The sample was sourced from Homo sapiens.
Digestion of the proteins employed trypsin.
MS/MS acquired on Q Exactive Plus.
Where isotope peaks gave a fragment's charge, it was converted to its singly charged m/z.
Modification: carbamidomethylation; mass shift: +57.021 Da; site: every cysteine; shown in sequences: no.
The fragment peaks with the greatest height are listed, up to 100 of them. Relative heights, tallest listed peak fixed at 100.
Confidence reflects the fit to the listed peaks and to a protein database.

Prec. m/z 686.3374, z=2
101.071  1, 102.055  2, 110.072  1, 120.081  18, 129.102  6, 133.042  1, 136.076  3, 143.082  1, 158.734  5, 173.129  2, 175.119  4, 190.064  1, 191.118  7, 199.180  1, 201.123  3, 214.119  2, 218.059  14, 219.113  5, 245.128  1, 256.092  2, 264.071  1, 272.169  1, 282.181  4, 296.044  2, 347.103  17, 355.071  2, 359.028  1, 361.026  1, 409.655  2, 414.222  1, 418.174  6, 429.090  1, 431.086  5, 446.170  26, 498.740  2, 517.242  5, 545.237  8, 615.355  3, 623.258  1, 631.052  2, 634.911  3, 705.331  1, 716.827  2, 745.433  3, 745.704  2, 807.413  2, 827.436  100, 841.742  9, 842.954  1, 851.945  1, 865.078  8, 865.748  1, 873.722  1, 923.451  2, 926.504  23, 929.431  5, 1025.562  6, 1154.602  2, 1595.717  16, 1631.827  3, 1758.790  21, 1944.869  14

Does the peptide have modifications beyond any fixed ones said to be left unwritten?
No, none.

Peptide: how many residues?
13 residues long.

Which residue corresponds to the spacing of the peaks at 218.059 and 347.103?
The gap comes to 129.044. The residue that fits is glutamate (E), residue mass 129.043.

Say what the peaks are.
102.055 → imm(E)
133.042 → imm(C(cam))
175.119 → y1
190.064 → a2
214.119 → internal-VN
218.059 → b2
347.103 → b3
414.222 → y8^2
418.174 → a4
446.170 → b4
517.242 → a5
545.237 → b5
615.355 → y6
827.436 → y8
926.504 → y9
1025.562 → y10

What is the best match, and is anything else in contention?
{"GCEVVPDVNVAGR": "firm, 99%"}

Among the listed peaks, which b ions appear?
b2, b3, b4 and b5.

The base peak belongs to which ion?
The signal at m/z 827.436 is annotated y8: the last 8 residues (PDVNVAGR), charge 1+.

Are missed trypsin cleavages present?
There are none.